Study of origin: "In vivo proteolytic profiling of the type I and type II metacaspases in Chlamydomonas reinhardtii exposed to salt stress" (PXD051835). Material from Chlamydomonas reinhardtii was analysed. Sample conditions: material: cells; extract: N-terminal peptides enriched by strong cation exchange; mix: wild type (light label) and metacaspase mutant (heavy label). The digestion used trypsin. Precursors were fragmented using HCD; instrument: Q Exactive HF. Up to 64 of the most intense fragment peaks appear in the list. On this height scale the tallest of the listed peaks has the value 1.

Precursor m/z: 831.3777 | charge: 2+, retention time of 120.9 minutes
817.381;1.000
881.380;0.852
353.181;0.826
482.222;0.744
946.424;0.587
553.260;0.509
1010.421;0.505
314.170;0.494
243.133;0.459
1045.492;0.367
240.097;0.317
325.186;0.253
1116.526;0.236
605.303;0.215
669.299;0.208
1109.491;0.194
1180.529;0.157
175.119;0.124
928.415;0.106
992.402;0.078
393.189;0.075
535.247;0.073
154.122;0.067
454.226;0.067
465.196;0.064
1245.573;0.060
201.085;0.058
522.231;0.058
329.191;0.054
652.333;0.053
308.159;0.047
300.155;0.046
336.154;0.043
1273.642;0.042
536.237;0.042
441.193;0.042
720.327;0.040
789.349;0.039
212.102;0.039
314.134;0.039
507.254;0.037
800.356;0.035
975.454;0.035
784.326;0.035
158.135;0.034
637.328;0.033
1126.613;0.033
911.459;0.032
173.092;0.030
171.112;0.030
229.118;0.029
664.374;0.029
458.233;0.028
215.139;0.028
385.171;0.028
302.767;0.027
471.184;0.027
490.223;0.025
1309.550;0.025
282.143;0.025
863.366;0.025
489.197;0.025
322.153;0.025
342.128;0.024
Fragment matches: 171.11 = internal-AV | 173.09 = internal-EA-CO | 175.12 = y1 | 201.09 = internal-EA | 212.10 = a2 | 215.14 = internal-LE-CO | 229.12 = internal-VE | 240.10 = b2 | 243.13 = internal-LE | 282.14 = internal-EAV-H2O | 300.16 = internal-EAV | 314.17 = internal-LEA | 322.15 = y2 | 325.19 = a3 | 329.19 = y3-CH4SO | 336.15 = b3-NH3 | 342.13 = internal-EPD | 353.18 = b3 | 393.19 = y3 | 441.19 = y7(2+) | 454.23 = a4 | 458.23 = y4-CH4SO | 465.20 = b4-NH3 | 482.22 = b4 | 489.20 = internal-EPDF | 522.23 = y4 | 535.25 = b5-H2O | 536.24 = b5-NH3 | 553.26 = b5 | 605.30 = y5-CH4SO | 652.33 = b6 | 669.30 = y5 | 720.33 = y6-CH4SO | 784.33 = y6 | 817.38 = y7-CH4SO | 863.37 = y7-H2O | 881.38 = y7 | 946.42 = y8-CH4SO | 992.40 = y8-H2O | 1010.42 = y8 | 1045.49 = y9-CH4SO | 1109.49 = y9 | 1116.53 = y10-CH4SO | 1180.53 = y10 | 1245.57 = y11-CH4SO
Candidate: (pyro)-QQLEAVEPDFEAM(ox)R - 0.99
Modifications: cyclisation to pyroglutamate on the N-terminus and oxidation on M13 | Calculated monoisotopic mass: 1660.7403 Da | Precursor error: +0.3 ppm | Share of listed intensity explained: 93% | Cleavages seen: 12 of 13 | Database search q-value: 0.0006 | Precursor neutral mass: 1660.741 Da | Order taken from the database: Q1-Q2